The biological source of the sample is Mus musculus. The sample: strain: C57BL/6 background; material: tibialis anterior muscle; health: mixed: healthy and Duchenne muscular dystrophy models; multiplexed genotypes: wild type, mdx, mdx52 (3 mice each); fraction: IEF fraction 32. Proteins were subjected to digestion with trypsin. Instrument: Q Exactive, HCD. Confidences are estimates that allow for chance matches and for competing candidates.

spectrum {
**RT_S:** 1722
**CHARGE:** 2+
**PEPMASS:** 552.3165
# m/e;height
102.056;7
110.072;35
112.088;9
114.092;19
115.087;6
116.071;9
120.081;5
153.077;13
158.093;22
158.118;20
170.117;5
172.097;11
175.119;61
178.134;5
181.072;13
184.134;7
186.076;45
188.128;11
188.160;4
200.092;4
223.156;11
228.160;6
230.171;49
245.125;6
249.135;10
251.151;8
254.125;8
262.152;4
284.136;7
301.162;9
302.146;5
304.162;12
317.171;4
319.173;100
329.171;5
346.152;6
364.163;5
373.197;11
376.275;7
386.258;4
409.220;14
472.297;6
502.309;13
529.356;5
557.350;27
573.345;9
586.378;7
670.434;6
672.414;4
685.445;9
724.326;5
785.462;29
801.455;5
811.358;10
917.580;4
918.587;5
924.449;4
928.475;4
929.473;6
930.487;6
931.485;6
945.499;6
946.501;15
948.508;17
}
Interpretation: (+229.16)-VK(+100.02)LDGSR
How sure: 0.90
Formula: C44[13C]4H83N12[15N]O16; Precursor error: -0.1 ppm; Matched intensity: 41%; Bonds covered: 5 of 6; Protein: Small ribosomal subunit protein eS7 (Rps7, P62082); Order taken from the database: V1-K2
Labelled peaks:
319.173: y3+
175.119: y1+
230.171: tag ion
785.462: b4+
557.350: b2+
158.093: y1-NH3+
301.162: y3-H2O+
112.088: immonium R-NH3
670.434: b3+
245.125: y2-NH3+
529.356: a2+
302.146: y3-NH3+
262.152: y2+